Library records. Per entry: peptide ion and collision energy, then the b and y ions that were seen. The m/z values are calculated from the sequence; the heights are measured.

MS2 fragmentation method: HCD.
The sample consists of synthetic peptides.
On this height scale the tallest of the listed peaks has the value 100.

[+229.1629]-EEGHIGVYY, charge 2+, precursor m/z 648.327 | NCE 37
{182.081, 10} <y1>
{341.672, 100} <b4++>
{345.145, 16} <y2>
{359.213, 5} <b1>
{398.214, 16} <b5++>
{426.724, 79} <b6++>
{476.258, 7} <b7++>
{488.255, 12} <b2>
{545.277, 56} <b3>
{682.336, 100} <b4>
{795.420, 6} <b5>
{852.441, 16} <b6>
{951.510, 2} <b7>

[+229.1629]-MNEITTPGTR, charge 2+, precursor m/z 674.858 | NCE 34
{175.119, 75} <y1>
{361.211, 50} <b1>
{430.241, 75} <y4>
{475.254, 25} <b2>
{604.296, 100} <b3>
{632.336, 25} <y6>
{717.380, 50} <b4>
{745.420, 50} <y7>
{818.428, 50} <b5>
{919.476, 75} <b6>
{988.506, 50} <y9>

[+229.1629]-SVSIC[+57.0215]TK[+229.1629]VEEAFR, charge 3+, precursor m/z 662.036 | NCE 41
{175.119, 100} <y1>
{317.202, 54} <b1>
{322.187, 11} <y2>
{393.224, 56} <y3>
{416.271, 35} <b2>
{503.303, 71} <b3>
{522.267, 46} <y4>
{554.322, 8} <y7++>
{604.845, 14} <y8++>
{616.387, 36} <b4>
{617.865, 51} <b7++>
{651.310, 31} <y5>
{667.399, 24} <b8++>
{684.861, 16} <y9++>
{731.921, 45} <b9++>
{741.403, 7} <y10++>
{750.378, 26} <y6>
{776.417, 23} <b5>
{784.919, 23} <y11++>
{796.442, 62} <b10++>
{831.960, 17} <b11++>
{834.453, 16} <y12++>
{877.465, 16} <b6>
{905.495, 30} <b12++>
{1107.636, 7} <y7>
{1208.684, 10} <y8>
{1368.714, 17} <y9>
{1481.798, 6} <y10>
{1568.830, 5} <y11>

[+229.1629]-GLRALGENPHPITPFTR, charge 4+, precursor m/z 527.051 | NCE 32
{175.119, 5} <y1>
{260.648, 1} <y4++>
{278.692, 2} <b3++>
{370.753, 1} <b5++>
{399.263, 3} <b6++>
{400.276, 1} <b2>
{416.240, 28} <y7++>
{423.235, 1} <y3>
{425.577, 3} <b10+++>
{463.785, 23} <b7++>
{520.288, 22} <y4>
{520.806, 100} <b8++>
{569.333, 24} <b9++>
{621.336, 24} <y5>
{637.862, 12} <b10++>
{683.349, 1} <y12++>
{734.420, 11} <y6>
{831.472, 41} <y7>
{926.562, 2} <b7>
{968.531, 1} <y8>
{1040.605, 9} <b8>

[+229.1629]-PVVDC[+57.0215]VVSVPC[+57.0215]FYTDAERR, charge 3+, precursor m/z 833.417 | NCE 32
{166.114, 18} <y2++>
{175.119, 29} <y1>
{266.154, 100} <y4++>
{331.220, 18} <y2>
{374.191, 9} <y6++>
{426.291, 20} <b2>
{525.360, 12} <b3>
{529.257, 9} <y8++>
{531.300, 21} <y4>
{640.387, 34} <b4>
{657.798, 68} <y10++>
{750.849, 16} <y12++>
{800.417, 52} <b5>
{899.486, 51} <b6>
{929.932, 50} <y15++>
{998.554, 17} <b7>
{1036.980, 15} <y17++>
{1085.586, 21} <b8>
{1162.566, 18} <b18++>
{1184.655, 18} <b9>
{1314.590, 23} <y10>

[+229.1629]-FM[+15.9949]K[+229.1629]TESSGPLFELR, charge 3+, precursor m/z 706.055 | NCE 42
{175.119, 85} <y1>
{288.203, 100} <y2>
{377.239, 25} <b1>
{417.246, 5} <y3>
{556.315, 3} <b5++>
{564.314, 8} <y4>
{599.831, 2} <b6++>
{643.347, 3} <b7++>
{671.857, 12} <b8++>
{677.398, 3} <y5>
{774.451, 8} <y6>
{776.926, 2} <b10++>
{796.946, 5} <y12++>
{831.472, 9} <y7>
{870.464, 3} <y13++>
{918.504, 7} <y8>
{1005.536, 12} <y9>
{1134.579, 8} <y10>
{1235.627, 5} <y11>
{1739.920, 2} <y13>